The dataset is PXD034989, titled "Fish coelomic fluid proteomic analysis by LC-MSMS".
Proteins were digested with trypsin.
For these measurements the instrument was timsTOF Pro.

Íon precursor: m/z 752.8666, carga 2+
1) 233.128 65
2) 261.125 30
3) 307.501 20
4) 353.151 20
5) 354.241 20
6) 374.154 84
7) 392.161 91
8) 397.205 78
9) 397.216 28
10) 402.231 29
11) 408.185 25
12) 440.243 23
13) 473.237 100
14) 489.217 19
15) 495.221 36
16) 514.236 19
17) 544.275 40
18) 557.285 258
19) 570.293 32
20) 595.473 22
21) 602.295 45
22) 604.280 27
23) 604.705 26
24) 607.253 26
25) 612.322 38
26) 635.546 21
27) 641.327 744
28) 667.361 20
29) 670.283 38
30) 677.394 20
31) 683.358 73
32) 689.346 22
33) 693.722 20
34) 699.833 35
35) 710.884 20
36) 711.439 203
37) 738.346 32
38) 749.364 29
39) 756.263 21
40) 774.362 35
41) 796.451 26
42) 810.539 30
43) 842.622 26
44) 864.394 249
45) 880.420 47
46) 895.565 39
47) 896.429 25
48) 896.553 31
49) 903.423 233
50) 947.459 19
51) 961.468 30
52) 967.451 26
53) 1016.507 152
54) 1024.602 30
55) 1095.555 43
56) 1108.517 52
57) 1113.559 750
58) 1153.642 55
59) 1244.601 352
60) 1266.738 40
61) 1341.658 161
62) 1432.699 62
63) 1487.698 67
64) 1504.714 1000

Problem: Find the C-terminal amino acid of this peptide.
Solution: K = lysine.

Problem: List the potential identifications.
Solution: YPMPIFDPFYSK
Confidence: 99%

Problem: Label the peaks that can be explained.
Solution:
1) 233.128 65 a2
2) 261.125 30 b2
3) 307.501 20 none
4) 353.151 20 none
5) 354.241 20 none
6) 374.154 84 b3-H2O
7) 392.161 91 b3
8) 397.205 78 y3
9) 397.216 28 none
10) 402.231 29 none
11) 408.185 25 none
12) 440.243 23 none
13) 473.237 100 int PIFD
14) 489.217 19 b4
15) 495.221 36 int PFYS
16) 514.236 19 none
17) 544.275 40 y4
18) 557.285 258 y9++
19) 570.293 32 int PIFDP
20) 595.473 22 none
21) 602.295 45 b5
22) 604.280 27 none
23) 604.705 26 none
24) 607.253 26 none
25) 612.322 38 none
26) 635.546 21 none
27) 641.327 744 y5
28) 667.361 20 none
29) 670.283 38 none
30) 677.394 20 none
31) 683.358 73 none
32) 689.346 22 none
33) 693.722 20 none
34) 699.833 35 none
35) 710.884 20 none
36) 711.439 203 none
37) 738.346 32 y6-H2O
38) 749.364 29 b6
39) 756.263 21 none
40) 774.362 35 none
41) 796.451 26 none
42) 810.539 30 none
43) 842.622 26 none
44) 864.394 249 b7
45) 880.420 47 none
46) 895.565 39 none
47) 896.429 25 none
48) 896.553 31 none
49) 903.423 233 y7
50) 947.459 19 none
51) 961.468 30 none
52) 967.451 26 none
53) 1016.507 152 y8
54) 1024.602 30 none
55) 1095.555 43 y9-H2O
56) 1108.517 52 b9
57) 1113.559 750 y9
58) 1153.642 55 none
59) 1244.601 352 y10
60) 1266.738 40 none
61) 1341.658 161 y11
62) 1432.699 62 none
63) 1487.698 67 none
64) 1504.714 1000 precursor

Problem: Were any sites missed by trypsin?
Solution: No site was missed.

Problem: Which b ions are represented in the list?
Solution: b2, b3, b4, b5, b6, b7 and b9.

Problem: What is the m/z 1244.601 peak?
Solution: Identity of m/z 1244.601: y10 - the last 10 residues (MPIFDPFYSK), charge 1+.

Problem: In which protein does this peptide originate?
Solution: Mucin-2-like (LOC113055004, A0A6P6KWS1, Carassius auratus), residues 338 to 349; it is shared, with other genes numbering 10.